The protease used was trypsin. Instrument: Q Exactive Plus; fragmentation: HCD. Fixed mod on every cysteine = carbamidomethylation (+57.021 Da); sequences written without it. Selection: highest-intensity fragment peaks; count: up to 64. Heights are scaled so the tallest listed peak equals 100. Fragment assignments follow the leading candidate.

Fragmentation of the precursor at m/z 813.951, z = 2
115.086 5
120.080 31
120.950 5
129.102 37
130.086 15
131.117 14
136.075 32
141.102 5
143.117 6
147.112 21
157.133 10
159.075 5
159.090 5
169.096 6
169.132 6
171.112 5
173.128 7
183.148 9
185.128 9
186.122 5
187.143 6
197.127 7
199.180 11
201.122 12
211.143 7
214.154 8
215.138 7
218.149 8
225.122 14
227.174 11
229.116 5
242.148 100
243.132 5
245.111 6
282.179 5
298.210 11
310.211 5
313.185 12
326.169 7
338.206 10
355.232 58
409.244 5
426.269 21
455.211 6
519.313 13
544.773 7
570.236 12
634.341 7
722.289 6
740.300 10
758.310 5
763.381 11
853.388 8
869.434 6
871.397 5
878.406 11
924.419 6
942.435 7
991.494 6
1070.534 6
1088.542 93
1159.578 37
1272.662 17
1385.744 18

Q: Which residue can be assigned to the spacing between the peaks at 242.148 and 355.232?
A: Measured gap 113.084 versus residue mass 113.084: a match to leucine or isoleucine (L/I).

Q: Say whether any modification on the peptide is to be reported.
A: Yep: deamidation on N8 and deamidation on N10.

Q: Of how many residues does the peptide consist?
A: Peptide length = 15 residues.

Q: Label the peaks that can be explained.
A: 147.112 -> y_1 +K, 218.149 -> y_2 +A, 519.313 -> y_5 +STI, 634.341 -> y_6 +N[Deamidated], 763.381 -> y_7 +E, 878.406 -> y_8 +N[Deamidated], 991.494 -> y_9 +L, 1088.542 -> y_10 +P, 544.773 -> y_10²⁺, 1159.578 -> y_11 +A, 1272.662 -> y_12 +L, 1385.744 -> y_13 +L, 242.148 -> b_2 +IQ, 355.232 -> b_3 +L, 129.102 -> y_1-H2O, 130.086 -> y_1-NH3, 201.122 -> y_2-NH3, 1070.534 -> y_10-H2O, 225.122 -> b_2-NH3, 338.206 -> b_3-NH3, 214.154 -> a_2, 141.102 -> internal-AP-CO, 157.133 -> internal-LA-CO, 169.096 -> internal-AP, 183.148 -> internal-PL-CO, 185.128 -> internal-LA, 187.143 -> internal-TI-CO, 197.127 -> internal-TI-H2O, 199.180 -> internal-LL-CO, 211.143 -> internal-PL, 215.138 -> internal-TI, 227.174 -> internal-LL, 229.116 -> internal-LN[Deamidated], 282.179 -> internal-LAP, 298.210 -> internal-LLA, 326.169 -> internal-PLN[Deamidated], 426.269 -> internal-QLLA, 455.211 -> internal-PLN[Deamidated]E, 570.236 -> internal-PLN[Deamidated]EN[Deamidated]

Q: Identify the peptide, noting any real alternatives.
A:
- IQLLAPLN[Deamidated]EN[Deamidated]STIAK, 99%

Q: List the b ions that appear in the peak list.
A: b2 and b3.

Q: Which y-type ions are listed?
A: y1, y2, y5, y6, y7, y8, y9, y10, y11, y12 and y13.